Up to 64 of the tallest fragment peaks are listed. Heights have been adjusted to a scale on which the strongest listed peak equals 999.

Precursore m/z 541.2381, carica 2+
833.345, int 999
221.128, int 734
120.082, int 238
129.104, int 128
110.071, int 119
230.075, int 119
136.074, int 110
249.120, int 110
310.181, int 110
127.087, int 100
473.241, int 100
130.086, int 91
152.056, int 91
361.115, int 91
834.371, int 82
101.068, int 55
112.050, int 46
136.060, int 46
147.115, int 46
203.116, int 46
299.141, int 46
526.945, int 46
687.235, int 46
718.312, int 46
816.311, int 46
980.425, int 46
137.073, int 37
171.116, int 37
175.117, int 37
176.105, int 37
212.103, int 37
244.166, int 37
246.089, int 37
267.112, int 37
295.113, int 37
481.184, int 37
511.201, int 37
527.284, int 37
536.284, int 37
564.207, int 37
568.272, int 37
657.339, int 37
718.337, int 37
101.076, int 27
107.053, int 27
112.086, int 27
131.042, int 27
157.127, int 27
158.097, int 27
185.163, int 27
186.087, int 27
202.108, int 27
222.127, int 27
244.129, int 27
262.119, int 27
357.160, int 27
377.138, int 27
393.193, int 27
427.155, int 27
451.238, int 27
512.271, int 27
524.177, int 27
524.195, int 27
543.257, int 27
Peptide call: TFDNMYYK, 95%
Modifications: none | Calculated mass: 1080.4586 Da | Precursor error: +2.8 ppm | Bond coverage: 6 of 7 | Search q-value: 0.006 | Stretches of unproven order: N4-M5
Labelled peaks:
833.345: y6
221.128: a2
120.082: Imm-F
129.104: y1-H2O
136.074: Imm-Y
249.120: b2
310.181: y2
473.241: y3
130.086: y1-NH3
147.115: y1
718.312: y5
816.311: y6-NH3
980.425: y7
295.113: internal MY

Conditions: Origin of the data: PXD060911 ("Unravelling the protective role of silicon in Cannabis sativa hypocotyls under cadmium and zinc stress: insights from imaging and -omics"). organism=Cannabis sativa. Sample details: material: hypocotyl; treatment: control. Proteolytic enzyme: trypsin. Instrument: TripleTOF 6600, CID.